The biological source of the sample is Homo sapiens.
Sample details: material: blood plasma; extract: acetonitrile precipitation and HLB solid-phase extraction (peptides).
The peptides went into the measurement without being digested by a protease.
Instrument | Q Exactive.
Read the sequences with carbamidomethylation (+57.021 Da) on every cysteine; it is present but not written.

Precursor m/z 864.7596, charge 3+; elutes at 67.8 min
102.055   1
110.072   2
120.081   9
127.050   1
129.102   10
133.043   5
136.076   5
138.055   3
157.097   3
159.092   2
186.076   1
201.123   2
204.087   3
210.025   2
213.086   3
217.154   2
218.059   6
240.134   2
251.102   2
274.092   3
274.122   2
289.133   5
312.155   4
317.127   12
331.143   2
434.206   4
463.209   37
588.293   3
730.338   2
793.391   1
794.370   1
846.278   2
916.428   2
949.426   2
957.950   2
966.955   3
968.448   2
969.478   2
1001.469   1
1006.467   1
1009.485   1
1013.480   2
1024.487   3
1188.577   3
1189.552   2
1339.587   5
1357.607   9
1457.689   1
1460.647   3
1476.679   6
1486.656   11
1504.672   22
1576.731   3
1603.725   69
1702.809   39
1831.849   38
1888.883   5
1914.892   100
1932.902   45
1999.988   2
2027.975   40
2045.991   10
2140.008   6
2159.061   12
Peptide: NCNAIRHFENTFVVETLICGVV (probable, 90%)
Mass error: -2.1 ppm | Taxon: Homo sapiens | Order not shown by the fragments: N1-F8, E9-T11, C19-G20
Identified fragments:
102.055   1 <Imm-E>
110.072   2 <Imm-H>
120.081   9 <Imm-F>
127.050   1 <none>
129.102   10 <internal GV-CO>
133.043   5 <Imm-C(cam)>
136.076   5 <none>
138.055   3 <none>
157.097   3 <internal GV>
159.092   2 <none>
186.076   1 <none>
201.123   2 <none>
204.087   3 <none>
210.025   2 <none>
213.086   3 <none>
217.154   2 <y2>
218.059   6 <internal CG>
240.134   2 <none>
251.102   2 <none>
274.092   3 <none>
274.122   2 <internal IC>
289.133   5 <none>
312.155   4 <none>
317.127   12 <internal CGV>
331.143   2 <internal ICG>
434.206   4 <y4>
463.209   37 <none>
588.293   3 <none>
730.338   2 <none>
793.391   1 <none>
794.370   1 <none>
846.278   2 <none>
916.428   2 <b15^2>
949.426   2 <none>
957.950   2 <b16-H2O^2>
966.955   3 <b16^2>
968.448   2 <none>
969.478   2 <none>
1001.469   1 <none>
1006.467   1 <none>
1009.485   1 <none>
1013.480   2 <b8>
1024.487   3 <none>
1188.577   3 <b20^2>
1189.552   2 <none>
1339.587   5 <b11-H2O>
1357.607   9 <b11>
1457.689   1 <none>
1460.647   3 <none>
1476.679   6 <a12>
1486.656   11 <b12-H2O>
1504.672   22 <b12>
1576.731   3 <none>
1603.725   69 <b13>
1702.809   39 <b14>
1831.849   38 <b15>
1888.883   5 <none>
1914.892   100 <b16-H2O>
1932.902   45 <b16>
1999.988   2 <none>
2027.975   40 <b17-H2O>
2045.991   10 <b17>
2140.008   6 <none>
2159.061   12 <b18>